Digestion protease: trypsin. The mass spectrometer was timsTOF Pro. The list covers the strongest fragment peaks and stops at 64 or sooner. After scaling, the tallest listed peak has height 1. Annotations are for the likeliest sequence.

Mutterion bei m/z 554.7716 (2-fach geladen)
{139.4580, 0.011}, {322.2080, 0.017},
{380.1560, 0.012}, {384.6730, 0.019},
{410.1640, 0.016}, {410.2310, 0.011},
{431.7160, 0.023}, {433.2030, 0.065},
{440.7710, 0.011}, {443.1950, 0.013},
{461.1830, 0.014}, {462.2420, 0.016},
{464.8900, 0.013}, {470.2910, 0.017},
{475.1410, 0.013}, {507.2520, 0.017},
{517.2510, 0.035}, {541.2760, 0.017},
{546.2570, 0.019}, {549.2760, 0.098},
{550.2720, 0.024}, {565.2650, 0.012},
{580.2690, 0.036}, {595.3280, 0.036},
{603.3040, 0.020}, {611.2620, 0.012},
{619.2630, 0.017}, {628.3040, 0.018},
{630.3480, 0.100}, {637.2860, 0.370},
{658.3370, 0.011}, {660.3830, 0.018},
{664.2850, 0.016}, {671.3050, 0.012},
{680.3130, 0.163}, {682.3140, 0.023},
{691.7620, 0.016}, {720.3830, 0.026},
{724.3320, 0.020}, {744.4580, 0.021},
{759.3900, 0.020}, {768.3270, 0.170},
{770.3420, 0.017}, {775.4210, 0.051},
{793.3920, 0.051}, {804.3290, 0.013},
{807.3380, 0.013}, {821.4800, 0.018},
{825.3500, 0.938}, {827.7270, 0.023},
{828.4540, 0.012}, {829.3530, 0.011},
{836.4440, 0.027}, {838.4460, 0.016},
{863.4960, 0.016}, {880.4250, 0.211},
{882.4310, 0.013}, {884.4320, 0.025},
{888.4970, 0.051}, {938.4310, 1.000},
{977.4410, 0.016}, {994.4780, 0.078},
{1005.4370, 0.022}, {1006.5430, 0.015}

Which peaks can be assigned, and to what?
384.6730 (y6++) | 433.2030 (y3+) | 546.2570 (p-NH3++) | 580.2690 (y4+) | 637.2860 (y5+) | 658.3370 (b7-H2O+) | 768.3270 (y6+) | 807.3380 (y7-H2O+) | 825.3500 (y7+) | 938.4310 (y8+)

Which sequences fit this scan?
AVLGMGFEER
Chance of being right: 99%

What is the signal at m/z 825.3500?
Ion: y7+. m/z: 825.3500. Corresponds to the last 7 residues (GMGFEER), charge 1+.

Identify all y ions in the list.
y3, y4, y5, y6, y7 and y8.

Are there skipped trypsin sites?
None.